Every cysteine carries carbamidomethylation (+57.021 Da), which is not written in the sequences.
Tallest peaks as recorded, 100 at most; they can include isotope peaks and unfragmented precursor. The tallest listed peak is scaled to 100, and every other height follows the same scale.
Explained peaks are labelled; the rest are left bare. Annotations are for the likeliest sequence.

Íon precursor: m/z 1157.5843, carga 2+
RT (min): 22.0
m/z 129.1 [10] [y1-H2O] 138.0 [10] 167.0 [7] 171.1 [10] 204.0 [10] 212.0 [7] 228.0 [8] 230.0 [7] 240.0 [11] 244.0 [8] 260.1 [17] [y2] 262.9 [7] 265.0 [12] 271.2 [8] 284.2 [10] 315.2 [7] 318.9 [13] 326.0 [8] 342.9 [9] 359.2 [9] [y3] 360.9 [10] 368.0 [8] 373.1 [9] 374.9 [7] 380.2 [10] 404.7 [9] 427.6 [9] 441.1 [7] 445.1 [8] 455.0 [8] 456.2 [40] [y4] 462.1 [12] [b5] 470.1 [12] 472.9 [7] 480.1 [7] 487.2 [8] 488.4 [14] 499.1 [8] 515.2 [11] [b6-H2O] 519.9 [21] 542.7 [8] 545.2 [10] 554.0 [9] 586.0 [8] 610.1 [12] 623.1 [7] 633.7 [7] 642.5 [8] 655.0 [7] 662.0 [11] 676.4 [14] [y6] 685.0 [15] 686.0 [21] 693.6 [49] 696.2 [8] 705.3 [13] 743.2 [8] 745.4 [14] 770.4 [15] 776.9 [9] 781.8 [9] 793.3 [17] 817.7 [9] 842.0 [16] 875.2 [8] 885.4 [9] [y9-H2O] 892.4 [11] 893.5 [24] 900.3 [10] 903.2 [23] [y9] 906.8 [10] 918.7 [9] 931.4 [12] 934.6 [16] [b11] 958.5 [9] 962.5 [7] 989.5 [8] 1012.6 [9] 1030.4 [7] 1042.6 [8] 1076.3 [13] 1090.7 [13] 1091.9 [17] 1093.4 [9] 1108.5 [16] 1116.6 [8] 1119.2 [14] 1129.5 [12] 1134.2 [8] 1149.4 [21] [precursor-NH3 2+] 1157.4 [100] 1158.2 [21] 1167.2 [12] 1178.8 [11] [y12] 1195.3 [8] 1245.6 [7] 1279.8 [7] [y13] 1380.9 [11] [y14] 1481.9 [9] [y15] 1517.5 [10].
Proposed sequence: MTGATAAGATTTTSSTGAVGYPVLK
Assignment confidence: almost certain
Modifications: none
Error: +0.8 ppm
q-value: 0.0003
Protein's organism: Drosophila melanogaster
Observed mass: 2313.154 Da

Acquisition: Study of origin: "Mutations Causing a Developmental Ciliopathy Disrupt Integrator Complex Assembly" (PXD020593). The study's record names Drosophila melanogaster and Homo sapiens. Experimental condition: strain: S2. Digest: trypsin. These spectra were measured on Orbitrap Fusion. The fragment scans are low resolution (about ±0.5 m/z).